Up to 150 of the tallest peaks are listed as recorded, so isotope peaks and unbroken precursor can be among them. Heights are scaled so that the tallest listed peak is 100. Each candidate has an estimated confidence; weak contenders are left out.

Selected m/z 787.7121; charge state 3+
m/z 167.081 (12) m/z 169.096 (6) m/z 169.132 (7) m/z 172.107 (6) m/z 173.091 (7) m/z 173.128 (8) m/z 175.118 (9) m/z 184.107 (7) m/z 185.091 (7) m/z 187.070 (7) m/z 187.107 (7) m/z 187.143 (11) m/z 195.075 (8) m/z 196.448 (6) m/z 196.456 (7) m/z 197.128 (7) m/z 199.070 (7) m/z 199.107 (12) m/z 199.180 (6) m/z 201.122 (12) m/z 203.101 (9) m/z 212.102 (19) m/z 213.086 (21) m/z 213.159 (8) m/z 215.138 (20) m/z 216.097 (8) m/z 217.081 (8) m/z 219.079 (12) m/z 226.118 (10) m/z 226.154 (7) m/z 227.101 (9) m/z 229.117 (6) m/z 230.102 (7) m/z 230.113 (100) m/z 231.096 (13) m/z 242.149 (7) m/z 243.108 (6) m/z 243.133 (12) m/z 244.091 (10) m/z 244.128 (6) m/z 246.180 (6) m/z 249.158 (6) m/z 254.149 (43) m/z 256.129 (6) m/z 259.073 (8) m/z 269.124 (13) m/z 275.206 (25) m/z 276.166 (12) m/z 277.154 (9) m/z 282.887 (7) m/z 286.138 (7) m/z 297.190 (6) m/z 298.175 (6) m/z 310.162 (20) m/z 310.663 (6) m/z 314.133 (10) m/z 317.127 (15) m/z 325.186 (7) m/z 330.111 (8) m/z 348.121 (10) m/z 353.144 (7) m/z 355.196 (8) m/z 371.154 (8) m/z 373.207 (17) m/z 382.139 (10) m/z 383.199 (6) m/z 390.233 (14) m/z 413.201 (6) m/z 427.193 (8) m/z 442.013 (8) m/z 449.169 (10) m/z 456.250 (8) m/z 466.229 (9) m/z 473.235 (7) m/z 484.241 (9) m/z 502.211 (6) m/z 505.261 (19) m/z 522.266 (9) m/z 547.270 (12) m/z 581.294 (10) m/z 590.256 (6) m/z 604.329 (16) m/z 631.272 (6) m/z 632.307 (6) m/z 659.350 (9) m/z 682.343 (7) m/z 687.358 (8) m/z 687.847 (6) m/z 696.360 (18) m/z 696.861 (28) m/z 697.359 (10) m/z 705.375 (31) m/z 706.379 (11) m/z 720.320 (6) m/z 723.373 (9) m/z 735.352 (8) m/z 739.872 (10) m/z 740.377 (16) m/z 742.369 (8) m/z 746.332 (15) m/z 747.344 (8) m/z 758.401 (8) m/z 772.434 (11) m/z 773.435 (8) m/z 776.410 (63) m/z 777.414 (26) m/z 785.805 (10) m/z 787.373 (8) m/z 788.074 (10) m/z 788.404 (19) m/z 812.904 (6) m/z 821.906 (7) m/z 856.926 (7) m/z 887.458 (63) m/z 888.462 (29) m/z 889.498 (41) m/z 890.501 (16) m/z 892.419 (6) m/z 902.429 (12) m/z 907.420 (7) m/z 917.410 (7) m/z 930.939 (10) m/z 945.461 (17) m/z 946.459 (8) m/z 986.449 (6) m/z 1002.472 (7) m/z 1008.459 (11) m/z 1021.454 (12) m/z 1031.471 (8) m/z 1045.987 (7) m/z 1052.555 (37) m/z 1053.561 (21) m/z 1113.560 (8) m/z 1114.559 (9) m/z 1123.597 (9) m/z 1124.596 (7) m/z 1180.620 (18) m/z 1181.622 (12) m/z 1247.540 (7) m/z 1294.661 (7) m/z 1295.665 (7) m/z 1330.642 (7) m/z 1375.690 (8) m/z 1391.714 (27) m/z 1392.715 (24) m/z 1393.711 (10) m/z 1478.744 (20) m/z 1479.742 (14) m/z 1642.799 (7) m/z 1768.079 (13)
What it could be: {"GTITEM(+15.99)AYSPNGAYLATVDDKK": 0.99}
Modifications: oxidation on M6
Calculated mass: 2360.1206 Da
Matched intensity: 40%
Backbone bonds with an ion: 16 of 21
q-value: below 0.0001
From protein: WD repeat domain 1 (WDR1, A0A671UEA4)
Protein positions: 486-507
Measured neutral mass: 2360.114 Da
Assigned peaks: 776.410 y7+, 254.149 b3-H2O+, 889.498 y8+, 1052.555 y9+, 705.375 y6+, 696.861 y13++ isotope, 1391.714 y13+, 777.414 y7+ isotope, 275.206 y2+, 1392.715 y13+ isotope, 1053.561 y9+ isotope, 1478.744 y14+, 505.261 y4+, 696.360 y13++, 1180.620 y11+, 373.207 b4+, 890.501 y8+ isotope, 740.377 y14++ isotope, 604.329 y5+, 1479.742 y14+ isotope, 390.233 y3+, 269.124 internal PNG, 1181.622 y11+ isotope, 706.379 y6+ isotope, 382.139 internal M(+15.99)AY, 739.872 y14++, 1393.711 y13+ 2nd isotope, 697.359 y13++ 2nd isotope, 348.121 internal EM(+15.99)A, 449.169 internal TEM(+15.99)A, 1123.597 y10+, 484.241 b5-H2O+, 355.196 b4-H2O+, 758.401 y7-H2O+, 330.111 internal EM(+15.99)A-H2O, 1294.661 y12+, 187.107 y3-NH3++, 856.926 y16++, 1295.665 y12+ isotope, 1124.596 y10+ isotope, 687.847 y13-NH3++, 720.320 b7+, 631.272 b6-H2O+, 243.108 internal NGA, 244.128 y4-H2O++, 986.449 y18-NH3++

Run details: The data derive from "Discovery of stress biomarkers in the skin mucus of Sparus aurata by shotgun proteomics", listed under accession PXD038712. This sample is of Sparus aurata origin. Sample conditions: material: skin mucus; treatment: hypoxia. Enzyme used for proteolysis: trypsin. Mass spectrometer: Q Exactive.